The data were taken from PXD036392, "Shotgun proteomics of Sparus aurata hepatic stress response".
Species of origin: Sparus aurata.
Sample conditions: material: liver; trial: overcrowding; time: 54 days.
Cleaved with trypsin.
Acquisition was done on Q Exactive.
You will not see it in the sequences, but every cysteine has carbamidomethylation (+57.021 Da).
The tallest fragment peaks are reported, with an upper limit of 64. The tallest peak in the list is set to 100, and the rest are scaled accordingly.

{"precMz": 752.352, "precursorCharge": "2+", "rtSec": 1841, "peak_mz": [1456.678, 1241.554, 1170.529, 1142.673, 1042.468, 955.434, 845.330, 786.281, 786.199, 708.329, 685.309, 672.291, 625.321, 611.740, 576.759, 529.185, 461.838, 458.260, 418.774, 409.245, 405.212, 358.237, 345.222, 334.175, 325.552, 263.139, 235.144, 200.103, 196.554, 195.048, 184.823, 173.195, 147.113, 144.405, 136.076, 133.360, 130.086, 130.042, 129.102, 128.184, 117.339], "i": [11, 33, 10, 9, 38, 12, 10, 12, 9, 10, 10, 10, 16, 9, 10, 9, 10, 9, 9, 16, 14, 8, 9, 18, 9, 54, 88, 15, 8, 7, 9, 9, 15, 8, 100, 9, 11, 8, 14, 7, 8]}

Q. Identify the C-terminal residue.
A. Lysine (K)

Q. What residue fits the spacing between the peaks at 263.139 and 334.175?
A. The gap equals 71.036 and corresponds to alanine (A), which has a residue mass of 71.037.

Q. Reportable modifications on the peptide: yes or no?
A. No reportable modification.

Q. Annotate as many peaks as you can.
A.
m/z 136.08: imm(Y)
m/z 235.14: a2
m/z 263.14: b2
m/z 1042.47: y9
m/z 1241.55: y11
m/z 334.18: b3
m/z 625.32: y5
m/z 409.25: y3
m/z 147.11: y1
m/z 200.10: internal AQ
m/z 129.10: y1-H2O
m/z 955.43: y8
m/z 130.09: y1-NH3
m/z 1170.53: y10
m/z 576.76: y10-H2O++

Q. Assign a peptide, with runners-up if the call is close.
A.
1. VYAQSNSESEYVK (0.99)